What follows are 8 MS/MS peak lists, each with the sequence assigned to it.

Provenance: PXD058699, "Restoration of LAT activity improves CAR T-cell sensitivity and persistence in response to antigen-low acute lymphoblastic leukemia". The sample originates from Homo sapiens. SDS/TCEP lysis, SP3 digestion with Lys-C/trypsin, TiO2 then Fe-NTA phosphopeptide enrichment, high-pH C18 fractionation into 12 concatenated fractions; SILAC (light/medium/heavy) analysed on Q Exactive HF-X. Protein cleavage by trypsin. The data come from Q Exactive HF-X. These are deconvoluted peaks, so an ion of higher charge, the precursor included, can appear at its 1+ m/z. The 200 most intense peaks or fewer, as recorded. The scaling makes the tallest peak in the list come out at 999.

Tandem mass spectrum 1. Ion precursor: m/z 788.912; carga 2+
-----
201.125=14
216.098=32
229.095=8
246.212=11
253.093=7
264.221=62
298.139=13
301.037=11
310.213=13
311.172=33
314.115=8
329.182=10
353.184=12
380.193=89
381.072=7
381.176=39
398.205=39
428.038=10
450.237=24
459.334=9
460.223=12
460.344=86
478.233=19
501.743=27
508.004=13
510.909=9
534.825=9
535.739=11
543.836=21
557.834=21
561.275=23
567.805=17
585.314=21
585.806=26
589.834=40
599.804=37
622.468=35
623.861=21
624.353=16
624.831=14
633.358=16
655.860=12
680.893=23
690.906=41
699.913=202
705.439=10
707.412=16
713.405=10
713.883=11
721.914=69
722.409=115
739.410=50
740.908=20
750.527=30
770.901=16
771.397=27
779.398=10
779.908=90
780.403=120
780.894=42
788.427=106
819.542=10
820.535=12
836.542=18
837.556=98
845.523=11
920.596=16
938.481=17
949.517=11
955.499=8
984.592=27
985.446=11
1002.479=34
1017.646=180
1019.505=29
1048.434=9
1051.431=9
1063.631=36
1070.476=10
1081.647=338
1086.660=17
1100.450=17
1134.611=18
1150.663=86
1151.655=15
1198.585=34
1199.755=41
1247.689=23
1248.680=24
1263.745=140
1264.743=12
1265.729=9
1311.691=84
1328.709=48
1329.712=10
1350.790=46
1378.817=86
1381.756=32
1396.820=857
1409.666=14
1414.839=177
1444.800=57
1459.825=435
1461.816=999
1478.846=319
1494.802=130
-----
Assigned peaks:
y2 +LK(+4)	264.22
y4 +PV	460.34
y5 +R(+6)	622.47
y6 +Q	750.53
y7 +S	837.56
y8 +M(ox)	984.59
y9 +P	1081.65
y10^2+ +S(ph)	624.83
b2 +QS	216.10
b3 +L	329.18
y2-H2O	246.21
y7-H2O	819.54
y7-NH3	820.54
y8-CH4SO	920.60
y9-CH4SO	1017.65
y9-H2O	1063.63
y10-H3PO4	1150.66
y11-H3PO4	1263.75
y12-H3PO4	1350.79
b3-H2O	311.17
b4-H3PO4	398.21
b9-H3PO4	1019.51
b9-NH3	1100.45
b12-H3PO4	1328.71
b12-NH3	1409.67
prec-H2O^2+	779.91
prec-NH3^2+	780.40
int. PVL	310.21
y11-H3PO4 M+1	1264.74
b12-H3PO4 M+1	1329.71
Match: QSLS(ph)PM(ox)SQR(+6)PVLK(+4) [99%]
Modifications: phosphorylation on S4, oxidation on M6, a heavy SILAC label on R9 and a SILAC label on K13
Stretches of unproven order: Q1-S2, P10-V11, L12-K13

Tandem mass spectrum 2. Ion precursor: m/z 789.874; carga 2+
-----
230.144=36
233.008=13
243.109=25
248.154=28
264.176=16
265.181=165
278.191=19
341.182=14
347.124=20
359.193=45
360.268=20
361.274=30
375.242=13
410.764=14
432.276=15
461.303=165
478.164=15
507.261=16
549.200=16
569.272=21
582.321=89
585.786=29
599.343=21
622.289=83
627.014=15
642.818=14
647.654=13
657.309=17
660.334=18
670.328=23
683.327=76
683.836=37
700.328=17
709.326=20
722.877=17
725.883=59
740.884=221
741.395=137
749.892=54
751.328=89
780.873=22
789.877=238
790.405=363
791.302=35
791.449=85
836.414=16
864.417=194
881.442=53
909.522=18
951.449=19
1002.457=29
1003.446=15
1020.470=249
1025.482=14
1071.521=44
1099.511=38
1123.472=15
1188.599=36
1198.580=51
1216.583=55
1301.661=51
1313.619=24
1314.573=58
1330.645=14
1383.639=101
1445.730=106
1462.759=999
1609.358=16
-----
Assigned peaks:
y2 +NK(+4)	265.18
y4 +PV	461.30
b4	507.26
b5 +D	622.29
b6 +E	751.33
b7 +I	864.42
b8 +S	951.45
b11 +S(ph)PV	1314.57
y2-NH3	248.15
b9-H3PO4	1020.47
b11-H3PO4	1216.58
b12-H3PO4	1330.65
prec-H3PO4^2+	740.88
prec-H2O^2+	780.87
prec^2+	789.88
Match: R(+6)SQEDEISS(ph)PVNK(+4) [99%]
Modifications: a heavy SILAC label on R1, phosphorylation on S9 and a SILAC label on K13
Stretches of unproven order: R1-E4, P10-V11, N12-K13

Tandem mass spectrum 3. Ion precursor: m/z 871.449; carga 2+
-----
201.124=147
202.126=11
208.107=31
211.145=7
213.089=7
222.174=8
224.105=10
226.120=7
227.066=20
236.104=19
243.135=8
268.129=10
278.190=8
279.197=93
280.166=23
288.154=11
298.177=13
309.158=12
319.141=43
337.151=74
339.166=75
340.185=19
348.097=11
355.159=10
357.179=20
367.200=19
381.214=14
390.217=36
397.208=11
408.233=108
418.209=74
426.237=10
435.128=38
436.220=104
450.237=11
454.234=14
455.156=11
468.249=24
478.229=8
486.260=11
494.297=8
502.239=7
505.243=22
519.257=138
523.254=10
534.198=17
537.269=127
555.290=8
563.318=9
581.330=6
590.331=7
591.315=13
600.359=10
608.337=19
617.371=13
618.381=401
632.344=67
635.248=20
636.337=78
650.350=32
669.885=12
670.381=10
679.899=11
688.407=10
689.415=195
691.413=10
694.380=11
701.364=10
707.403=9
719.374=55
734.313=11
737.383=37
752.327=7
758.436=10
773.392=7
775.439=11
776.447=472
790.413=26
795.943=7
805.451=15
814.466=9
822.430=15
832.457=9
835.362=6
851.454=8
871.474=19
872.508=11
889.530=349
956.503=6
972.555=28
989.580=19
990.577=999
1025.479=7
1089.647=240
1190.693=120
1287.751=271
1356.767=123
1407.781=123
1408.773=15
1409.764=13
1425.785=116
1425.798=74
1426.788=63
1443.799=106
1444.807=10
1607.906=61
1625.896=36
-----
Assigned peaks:
y2 +AK(+4)	222.17
y3 +G	279.20
y6 +PLE	618.38
y7 +A	689.42
y8 +S	776.45
y9 +L	889.53
y10 +T	990.58
y11 +V	1089.65
y12 +T	1190.69
y13 +P	1287.75
b2 +SL	201.12
b3 +S	288.15
b4 +S(ph)	455.16
b7 +PTV	752.33
y8-H2O	758.44
y14-H3PO4	1356.77
y15-H3PO4	1443.80
b4-H3PO4	357.18
b5-H3PO4	454.23
b5-H2O	534.20
b6-H2O	635.25
b7-H2O	734.31
b8-H2O	835.36
int. PL	211.15
int. LE	243.14
int. PTV-H2O	280.17
int. PTV	298.18
int. PLE	340.19
int. PLEG	397.21
int. PLEGA	468.25
b2 M+1	202.13
y15-H3PO4 M+1	1444.81
Match: SLSS(ph)PTVTLSAPLEGAK(+4) [95%]
Modifications: phosphorylation on S4 and a SILAC label on K17
Stretches of unproven order: S1-L2, P12-E14, A16-K17

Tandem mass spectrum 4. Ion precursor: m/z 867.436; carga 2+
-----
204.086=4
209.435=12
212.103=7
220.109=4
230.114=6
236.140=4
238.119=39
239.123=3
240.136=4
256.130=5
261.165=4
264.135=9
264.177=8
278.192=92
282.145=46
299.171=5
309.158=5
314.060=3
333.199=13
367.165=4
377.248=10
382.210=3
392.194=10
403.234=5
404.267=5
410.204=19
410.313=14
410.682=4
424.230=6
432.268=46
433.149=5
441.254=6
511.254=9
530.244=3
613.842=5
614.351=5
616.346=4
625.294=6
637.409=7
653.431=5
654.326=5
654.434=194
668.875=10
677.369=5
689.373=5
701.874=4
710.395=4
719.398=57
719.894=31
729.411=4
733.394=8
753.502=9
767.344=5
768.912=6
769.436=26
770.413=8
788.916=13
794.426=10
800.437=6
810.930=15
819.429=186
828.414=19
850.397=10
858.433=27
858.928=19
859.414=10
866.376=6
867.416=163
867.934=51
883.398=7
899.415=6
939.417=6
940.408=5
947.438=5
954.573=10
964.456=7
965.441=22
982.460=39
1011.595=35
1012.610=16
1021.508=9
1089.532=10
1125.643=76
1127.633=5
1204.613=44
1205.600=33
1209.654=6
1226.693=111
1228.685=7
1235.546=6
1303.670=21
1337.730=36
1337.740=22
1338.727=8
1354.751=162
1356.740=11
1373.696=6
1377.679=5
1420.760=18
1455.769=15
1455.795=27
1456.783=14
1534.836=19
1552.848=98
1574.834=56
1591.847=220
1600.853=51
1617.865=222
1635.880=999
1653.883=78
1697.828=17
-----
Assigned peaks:
y2 +PR(+6)	278.19
y3 +K(+4)	410.31
y5 +PF	654.43
y6 +V	753.50
y8 +SN	954.57
y9 +G	1011.60
y10 +N	1125.64
y11 +T	1226.69
y12 +Q	1354.75
y13 +T	1455.80
y14 +P	1552.85
y2-NH3	261.17
y5-NH3	637.41
y11-NH3	1209.65
y12-NH3	1337.73
y12-H2O^2+	668.88
y13-H2O^2+	719.40
y14-H2O	1534.84
b3-H3PO4	282.15
b4-H3PO4	410.20
b5-H3PO4	511.25
b6-H3PO4	625.29
b9-H3PO4	883.40
b10-H3PO4	982.46
prec-H2O^2+	858.43
int. PFK(+4)	377.25
y13-H2O^2+ M+1	719.89
prec-H2O^2+ M+1	858.93
y12-NH3 M+1	1338.73
Match: T(ph)PTQTNGSNVPFK(+4)PR(+6) [98%]
Modifications: phosphorylation on T1, a SILAC label on K13 and a heavy SILAC label on R15
Stretches of unproven order: S8-N9, P11-F12, P14-R15

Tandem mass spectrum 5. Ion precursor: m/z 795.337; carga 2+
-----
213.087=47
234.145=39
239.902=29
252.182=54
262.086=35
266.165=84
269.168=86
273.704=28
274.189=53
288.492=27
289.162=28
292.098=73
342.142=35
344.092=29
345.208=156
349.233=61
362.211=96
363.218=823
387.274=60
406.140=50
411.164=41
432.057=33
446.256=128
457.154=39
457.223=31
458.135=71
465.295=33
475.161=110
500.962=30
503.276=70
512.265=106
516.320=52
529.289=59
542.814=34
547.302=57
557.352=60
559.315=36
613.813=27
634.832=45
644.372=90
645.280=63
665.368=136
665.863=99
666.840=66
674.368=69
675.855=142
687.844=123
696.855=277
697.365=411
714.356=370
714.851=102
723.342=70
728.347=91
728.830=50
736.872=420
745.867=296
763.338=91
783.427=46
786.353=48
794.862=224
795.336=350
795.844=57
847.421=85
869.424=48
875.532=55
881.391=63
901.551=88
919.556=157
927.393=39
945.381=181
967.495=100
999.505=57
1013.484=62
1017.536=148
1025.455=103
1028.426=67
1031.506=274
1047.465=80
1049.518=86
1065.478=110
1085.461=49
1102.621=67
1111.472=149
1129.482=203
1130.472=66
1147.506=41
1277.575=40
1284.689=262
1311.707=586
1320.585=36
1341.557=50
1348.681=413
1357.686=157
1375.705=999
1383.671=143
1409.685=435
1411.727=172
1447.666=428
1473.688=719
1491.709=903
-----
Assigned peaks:
y2 +DK(+4)	266.17
y3 +P	363.22
y5 +TT(ph)	645.28
y8 +PLR(+6)	1017.54
b3 +SGM(ox)	292.10
b4 +N	406.14
y3-H2O	345.21
y4-H3PO4	446.26
y5-H3PO4	547.30
y8-H3PO4	919.56
b4-CH4SO	342.14
b5-H3PO4	475.16
b8-H3PO4	847.42
b8-H2O	927.39
b9-H2O	1028.43
b10-H3PO4	1129.48
b12-H3PO4	1341.56
prec-CH4SO^2+	763.34
prec^2+	795.34
prec^2+ M+1	795.84
Match: SGM(ox)NS(ph)PLR(+6)TT(ph)PDK(+4) [90%]; alternatively SGM(ox)NS(ph)PLR(+6)T(ph)TPDK(+4) [10%]
Modifications: oxidation on M3, phosphorylation on S5, a heavy SILAC label on R8, phosphorylation on T10 and a SILAC label on K13
Stretches of unproven order: S1-M3, P6-R8, T9-T10, D12-K13

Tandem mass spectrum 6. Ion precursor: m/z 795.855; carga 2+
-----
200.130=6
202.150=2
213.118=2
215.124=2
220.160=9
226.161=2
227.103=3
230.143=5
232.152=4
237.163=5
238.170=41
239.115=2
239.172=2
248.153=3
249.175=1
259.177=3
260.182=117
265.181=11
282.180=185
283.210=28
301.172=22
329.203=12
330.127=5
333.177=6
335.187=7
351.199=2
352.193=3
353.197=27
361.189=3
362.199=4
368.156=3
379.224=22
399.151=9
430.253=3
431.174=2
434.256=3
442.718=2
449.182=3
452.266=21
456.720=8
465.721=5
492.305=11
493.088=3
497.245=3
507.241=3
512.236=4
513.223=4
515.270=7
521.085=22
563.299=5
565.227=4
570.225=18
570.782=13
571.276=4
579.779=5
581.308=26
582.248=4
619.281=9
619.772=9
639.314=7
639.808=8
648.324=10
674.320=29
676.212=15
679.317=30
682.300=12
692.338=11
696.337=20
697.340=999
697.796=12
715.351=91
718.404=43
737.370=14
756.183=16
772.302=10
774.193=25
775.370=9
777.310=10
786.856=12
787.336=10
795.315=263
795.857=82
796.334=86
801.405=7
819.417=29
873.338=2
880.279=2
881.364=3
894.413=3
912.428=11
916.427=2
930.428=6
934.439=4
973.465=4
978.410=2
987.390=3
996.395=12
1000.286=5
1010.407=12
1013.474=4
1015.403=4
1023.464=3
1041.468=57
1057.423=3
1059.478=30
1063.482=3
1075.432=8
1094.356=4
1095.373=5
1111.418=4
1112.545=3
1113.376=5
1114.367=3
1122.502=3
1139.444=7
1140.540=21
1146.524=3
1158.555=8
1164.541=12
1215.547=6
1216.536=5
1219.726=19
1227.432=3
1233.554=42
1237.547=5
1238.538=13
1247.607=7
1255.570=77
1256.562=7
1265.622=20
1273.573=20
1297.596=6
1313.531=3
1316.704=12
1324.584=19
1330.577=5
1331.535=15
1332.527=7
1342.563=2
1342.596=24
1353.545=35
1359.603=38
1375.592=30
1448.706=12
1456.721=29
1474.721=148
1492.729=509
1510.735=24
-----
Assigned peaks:
y2 +SK(+4)	238.17
y3 +D	353.20
y4 +V	452.27
y5 +E	581.31
y7 +TH	819.42
y8 +D	934.44
y9 +E	1063.48
y10 +T	1164.54
y11 +S(ph)	1331.54
b2 +R(+6)P	260.18
b6	772.30
b7 +T	873.34
b8 +H	1010.41
b9 +E	1139.44
b9^2+	570.23
b11 +VD	1353.55
y2-H2O	220.16
y3-H2O	335.19
y4-H2O	434.26
y5-H2O	563.30
y7-H2O	801.41
y8-H2O	916.43
y10-H2O	1146.52
y11-H3PO4	1233.55
y11-H2O	1313.53
b3-H3PO4	329.20
b4-H3PO4	430.25
b6-H3PO4	674.32
b7-H3PO4	775.37
b8-H3PO4	912.43
b8-H3PO4^2+	456.72
b9-H3PO4	1041.47
b10-H3PO4	1140.54
b11-H3PO4	1255.57
b12-H3PO4	1342.60
prec-H2O^2+	786.86
prec-NH3^2+	787.34
prec^2+	795.86
int. THE	368.16
y2 M+1	239.17
Match: R(+6)PS(ph)TEDTHEVDSK(+4) [95%]
Modifications: a heavy SILAC label on R1, phosphorylation on S3 and a SILAC label on K13
Stretches of unproven order: R1-P2, S12-K13

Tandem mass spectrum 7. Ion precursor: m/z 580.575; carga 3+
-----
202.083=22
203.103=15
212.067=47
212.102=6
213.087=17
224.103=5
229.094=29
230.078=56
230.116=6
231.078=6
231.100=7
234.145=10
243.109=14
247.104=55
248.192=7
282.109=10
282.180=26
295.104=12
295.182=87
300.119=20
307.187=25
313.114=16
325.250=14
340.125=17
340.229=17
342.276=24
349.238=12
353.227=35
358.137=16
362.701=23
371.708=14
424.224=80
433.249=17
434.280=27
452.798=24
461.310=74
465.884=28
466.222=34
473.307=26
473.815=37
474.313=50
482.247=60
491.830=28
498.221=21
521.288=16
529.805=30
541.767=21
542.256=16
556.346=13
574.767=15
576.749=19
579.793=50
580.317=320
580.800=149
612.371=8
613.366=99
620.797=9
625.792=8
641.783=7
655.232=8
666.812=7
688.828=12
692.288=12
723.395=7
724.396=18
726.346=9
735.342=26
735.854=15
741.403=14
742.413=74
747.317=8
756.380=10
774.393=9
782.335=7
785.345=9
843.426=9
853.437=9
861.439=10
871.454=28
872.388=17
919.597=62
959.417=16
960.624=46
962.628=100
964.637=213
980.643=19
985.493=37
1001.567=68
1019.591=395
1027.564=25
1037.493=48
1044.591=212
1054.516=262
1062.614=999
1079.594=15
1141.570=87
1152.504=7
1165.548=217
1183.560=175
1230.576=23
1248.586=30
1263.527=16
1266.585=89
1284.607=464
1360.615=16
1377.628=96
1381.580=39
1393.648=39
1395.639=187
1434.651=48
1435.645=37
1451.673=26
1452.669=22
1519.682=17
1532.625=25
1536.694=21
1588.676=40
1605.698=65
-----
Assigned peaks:
y2 +NR(+6)	295.18
y3 +E	424.22
y4 +K(+4)	556.35
y5 +G	613.37
y5^2+	307.19
y6 +E	742.41
y6^2+	371.71
y7 +E	871.45
y8 +N	985.49
y9 +S(ph)	1152.50
y9^2+	576.75
b3 +DGG	230.08
b4 +Q	358.14
y6-H2O	724.40
y6-H2O^2+	362.70
y7-H2O	853.44
y9-H3PO4	1054.52
y10-H3PO4	1183.56
y10-H2O	1263.53
y11-H3PO4	1284.61
y12-NH3^2+	747.32
y13-H3PO4^2+	735.34
b3-H2O	212.07
b4-H2O	340.13
a3	202.08
int. GGQ	243.11
Match: DGGQTES(ph)NEEGK(+4)ENR(+6) [99%]
Modifications: phosphorylation on S7, a SILAC label on K12 and a heavy SILAC label on R15
Stretches of unproven order: D1-G3, T5-E6, N14-R15

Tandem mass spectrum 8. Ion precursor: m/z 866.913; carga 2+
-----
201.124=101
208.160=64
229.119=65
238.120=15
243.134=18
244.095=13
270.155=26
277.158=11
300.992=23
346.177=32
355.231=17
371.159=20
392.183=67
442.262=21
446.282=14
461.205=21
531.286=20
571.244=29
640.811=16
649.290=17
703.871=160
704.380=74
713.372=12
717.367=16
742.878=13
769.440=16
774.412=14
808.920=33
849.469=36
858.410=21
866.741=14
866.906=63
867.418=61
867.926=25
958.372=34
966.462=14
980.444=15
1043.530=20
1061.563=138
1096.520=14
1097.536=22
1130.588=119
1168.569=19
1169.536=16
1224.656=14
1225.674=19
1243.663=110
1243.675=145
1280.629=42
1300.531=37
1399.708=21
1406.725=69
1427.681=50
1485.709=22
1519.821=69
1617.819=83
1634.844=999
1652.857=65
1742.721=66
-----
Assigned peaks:
y2 +GK(+4)	208.16
y3 +F	355.23
y4 +S	442.26
y10	1061.56
y10^2+	531.29
b2 +DI	229.12
b3 +Y	392.18
y11-H3PO4	1130.59
y12-H3PO4	1243.66
y13-H3PO4	1406.73
y13-H3PO4^2+	703.87
y14-H3PO4	1519.82
b12-H3PO4	1280.63
b12-H3PO4^2+	640.81
b13-H3PO4	1427.68
a2	201.12
prec-NH3^2+	858.41
int. IY	277.16
Match: DIYLS(ph)PDR(+6)TGSSFGK(+4) [99%]
Modifications: phosphorylation on S5, a heavy SILAC label on R8 and a SILAC label on K15
Stretches of unproven order: D1-I2, L4-S5, P6-S11, G14-K15